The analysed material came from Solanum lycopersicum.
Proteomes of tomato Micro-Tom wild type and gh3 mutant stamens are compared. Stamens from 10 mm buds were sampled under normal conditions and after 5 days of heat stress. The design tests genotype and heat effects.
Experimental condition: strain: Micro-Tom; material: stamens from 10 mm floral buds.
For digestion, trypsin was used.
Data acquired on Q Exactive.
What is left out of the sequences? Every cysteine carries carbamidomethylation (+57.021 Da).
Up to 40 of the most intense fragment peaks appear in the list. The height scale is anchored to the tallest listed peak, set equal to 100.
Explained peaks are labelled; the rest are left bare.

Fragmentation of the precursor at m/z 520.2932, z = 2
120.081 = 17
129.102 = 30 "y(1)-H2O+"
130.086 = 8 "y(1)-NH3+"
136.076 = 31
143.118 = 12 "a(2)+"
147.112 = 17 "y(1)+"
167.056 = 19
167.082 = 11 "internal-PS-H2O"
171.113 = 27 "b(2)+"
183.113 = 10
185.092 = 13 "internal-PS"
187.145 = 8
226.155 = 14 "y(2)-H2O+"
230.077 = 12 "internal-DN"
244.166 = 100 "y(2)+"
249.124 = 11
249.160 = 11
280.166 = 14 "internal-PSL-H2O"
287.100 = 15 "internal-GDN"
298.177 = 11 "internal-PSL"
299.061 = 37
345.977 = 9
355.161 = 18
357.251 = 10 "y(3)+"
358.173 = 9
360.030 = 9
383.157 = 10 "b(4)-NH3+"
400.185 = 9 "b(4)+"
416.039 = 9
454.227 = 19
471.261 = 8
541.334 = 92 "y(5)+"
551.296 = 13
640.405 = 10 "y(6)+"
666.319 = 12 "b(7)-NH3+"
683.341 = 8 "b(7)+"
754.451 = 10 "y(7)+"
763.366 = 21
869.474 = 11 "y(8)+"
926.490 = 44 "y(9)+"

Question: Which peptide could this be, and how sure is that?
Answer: LGDNVPSLPK
Confidence: 0.99
Other candidates: none in contention

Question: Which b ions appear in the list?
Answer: b2, b4 and b7.

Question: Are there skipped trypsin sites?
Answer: Zero.

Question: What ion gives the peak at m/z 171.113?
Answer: The peak at m/z 171.113 is the ion b(2)+, which here means the first 2 residues (LG), charge 1+.

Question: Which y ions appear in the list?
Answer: y1, y2, y3, y5, y6, y7, y8 and y9.